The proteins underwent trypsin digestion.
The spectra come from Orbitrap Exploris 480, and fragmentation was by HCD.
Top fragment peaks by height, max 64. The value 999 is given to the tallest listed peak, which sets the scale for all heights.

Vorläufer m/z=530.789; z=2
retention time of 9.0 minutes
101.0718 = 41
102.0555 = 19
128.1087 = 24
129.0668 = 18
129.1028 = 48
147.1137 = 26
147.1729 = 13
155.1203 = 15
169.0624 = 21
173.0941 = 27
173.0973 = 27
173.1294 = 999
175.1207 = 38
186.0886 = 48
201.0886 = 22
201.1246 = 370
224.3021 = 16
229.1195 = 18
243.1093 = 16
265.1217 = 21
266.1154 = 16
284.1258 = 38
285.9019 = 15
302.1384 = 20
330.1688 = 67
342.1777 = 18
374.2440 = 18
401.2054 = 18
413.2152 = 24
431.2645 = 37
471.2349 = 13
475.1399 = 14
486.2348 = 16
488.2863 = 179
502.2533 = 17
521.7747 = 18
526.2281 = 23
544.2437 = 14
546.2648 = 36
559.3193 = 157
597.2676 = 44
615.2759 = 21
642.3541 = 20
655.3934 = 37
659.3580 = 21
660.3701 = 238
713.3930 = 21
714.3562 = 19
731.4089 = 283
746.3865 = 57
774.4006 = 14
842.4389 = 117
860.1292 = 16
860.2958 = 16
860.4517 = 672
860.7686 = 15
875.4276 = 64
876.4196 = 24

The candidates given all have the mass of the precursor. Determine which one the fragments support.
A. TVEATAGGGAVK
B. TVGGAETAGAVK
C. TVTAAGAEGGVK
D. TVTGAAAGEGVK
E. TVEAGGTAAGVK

A, that is, TVEATAGGGAVK. Per candidate, the matched b and y ions number 12 for A, 4 for B, 3 for C, 3 for D and 8 for E.

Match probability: 99%
Labelled peaks: 101.0718 [int(AG-CO)] | 102.0555 [E immonium] | 129.0668 [int(AG)] | 129.1028 [y1-H2O] | 147.1137 [y1] | 173.0941 [int(AT)] | 173.1294 [a2] | 186.0886 [int(AGG)] | 201.0886 [int(EA)] | 201.1246 [b2] | 229.1195 [int(VE)] | 243.1093 [int(AGGG)] | 284.1258 [int(EAT-H2O)] | 302.1384 [int(EAT)] | 330.1688 [b3] | 374.2440 [y4] | 401.2054 [b4] | 431.2645 [y5] | 488.2863 [y6] | 502.2533 [b5] | 559.3193 [y7] | 660.3701 [y8] | 713.3930 [y9-H2O] | 731.4089 [y9] | 842.4389 [y10-H2O] | 860.4517 [y10]